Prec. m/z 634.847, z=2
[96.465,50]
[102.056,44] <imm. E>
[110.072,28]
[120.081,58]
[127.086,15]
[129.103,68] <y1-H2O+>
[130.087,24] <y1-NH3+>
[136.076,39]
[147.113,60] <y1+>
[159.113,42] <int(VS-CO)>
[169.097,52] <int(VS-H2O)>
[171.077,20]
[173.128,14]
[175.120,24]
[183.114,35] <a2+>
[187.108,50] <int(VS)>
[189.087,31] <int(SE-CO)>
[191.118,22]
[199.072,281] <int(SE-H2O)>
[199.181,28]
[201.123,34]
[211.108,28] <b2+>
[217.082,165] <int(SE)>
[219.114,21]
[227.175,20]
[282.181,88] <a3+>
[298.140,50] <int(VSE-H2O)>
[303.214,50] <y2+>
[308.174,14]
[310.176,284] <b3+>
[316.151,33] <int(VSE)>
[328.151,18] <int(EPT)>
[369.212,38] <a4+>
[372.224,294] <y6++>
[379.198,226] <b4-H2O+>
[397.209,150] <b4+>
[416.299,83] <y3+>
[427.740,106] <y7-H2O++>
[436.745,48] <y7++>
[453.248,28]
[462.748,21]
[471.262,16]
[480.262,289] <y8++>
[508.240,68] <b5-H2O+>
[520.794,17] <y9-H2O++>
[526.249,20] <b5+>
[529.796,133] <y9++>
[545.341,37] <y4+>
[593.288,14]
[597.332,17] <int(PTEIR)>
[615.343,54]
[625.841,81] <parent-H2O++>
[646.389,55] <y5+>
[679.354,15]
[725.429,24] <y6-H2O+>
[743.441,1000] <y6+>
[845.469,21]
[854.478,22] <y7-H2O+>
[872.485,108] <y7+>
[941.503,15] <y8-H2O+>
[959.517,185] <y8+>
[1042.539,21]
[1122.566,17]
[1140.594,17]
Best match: (pyro)-QVVSEPTEIRK
Chance of being right: 99%
Modifications: cyclisation to pyroglutamate on the N-terminus; Backbone bonds with an ion: 9 of 10; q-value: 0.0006; Protein match: Fibronectin type-III domain-containing protein (WBGene00107389, A0A8R1UDF7); Measured neutral mass: 1267.679 Da; Residues the ladder does not order: Q1-V2

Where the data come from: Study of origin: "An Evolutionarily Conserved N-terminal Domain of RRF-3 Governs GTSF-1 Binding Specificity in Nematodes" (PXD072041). Species listed for the study: Caenorhabditis briggsae and Pristionchus pacificus. Digestion was done with trypsin. Measured on Q Exactive Plus (HCD).